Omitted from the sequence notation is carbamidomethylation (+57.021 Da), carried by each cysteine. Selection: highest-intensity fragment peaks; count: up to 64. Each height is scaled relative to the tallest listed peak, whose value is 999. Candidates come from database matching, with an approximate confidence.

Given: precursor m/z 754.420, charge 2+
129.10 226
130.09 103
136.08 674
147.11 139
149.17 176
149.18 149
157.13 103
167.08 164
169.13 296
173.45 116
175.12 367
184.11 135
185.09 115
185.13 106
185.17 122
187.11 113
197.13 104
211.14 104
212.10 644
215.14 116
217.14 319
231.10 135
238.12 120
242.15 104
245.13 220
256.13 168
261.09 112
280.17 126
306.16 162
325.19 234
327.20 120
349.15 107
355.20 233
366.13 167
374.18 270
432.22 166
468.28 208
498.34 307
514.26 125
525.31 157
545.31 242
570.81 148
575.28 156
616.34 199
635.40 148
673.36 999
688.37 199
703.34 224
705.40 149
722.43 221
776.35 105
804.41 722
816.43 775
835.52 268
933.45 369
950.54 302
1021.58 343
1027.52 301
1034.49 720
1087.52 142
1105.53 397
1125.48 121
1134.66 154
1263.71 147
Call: LMELADLSHPLLR
Probability: 0.99
Other contenders: none found
PTMs: none; Chemical formula: C67H114N18O19S; Theoretical neutral mass: 1506.8228 Da; Share of listed intensity explained: 20%; Backbone bonds with an ion: 9 of 12; Protein match: 7TM-HD extracellular (HMPREF0397_0582, D5RBJ7); Precursor neutral mass: 1506.825 Da; Residues whose order the peaks leave open: L1-M2, P10-L12
Assigned peaks:
129.10 226 n/a
130.09 103 n/a
136.08 674 n/a
147.11 139 n/a
149.17 176 n/a
149.18 149 n/a
157.13 103 n/a
167.08 164 n/a
169.13 296 n/a
173.45 116 n/a
175.12 367 y1
184.11 135 n/a
185.09 115 n/a
185.13 106 n/a
185.17 122 n/a
187.11 113 n/a
197.13 104 n/a
211.14 104 n/a
212.10 644 n/a
215.14 116 n/a
217.14 319 a2
231.10 135 n/a
238.12 120 n/a
242.15 104 n/a
245.13 220 b2
256.13 168 n/a
261.09 112 n/a
280.17 126 n/a
306.16 162 n/a
325.19 234 n/a
327.20 120 n/a
349.15 107 n/a
355.20 233 n/a
366.13 167 n/a
374.18 270 b3
432.22 166 n/a
468.28 208 n/a
498.34 307 y4
514.26 125 n/a
525.31 157 n/a
545.31 242 n/a
570.81 148 n/a
575.28 156 n/a
616.34 199 n/a
635.40 148 y5
673.36 999 n/a
688.37 199 n/a
703.34 224 n/a
705.40 149 n/a
722.43 221 y6
776.35 105 n/a
804.41 722 n/a
816.43 775 n/a
835.52 268 y7
933.45 369 n/a
950.54 302 y8
1021.58 343 y9
1027.52 301 n/a
1034.49 720 n/a
1087.52 142 n/a
1105.53 397 n/a
1125.48 121 n/a
1134.66 154 y10
1263.71 147 y11

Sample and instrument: The biological material was derived from Fusobacterium nucleatum subsp. nucleatum ATCC 23726. Experimental condition: strain: ATCC 23726; material: cells; genome: NZ_CP028109.1. Digest: trypsin. Precursors were fragmented using HCD; instrument: Orbitrap Fusion.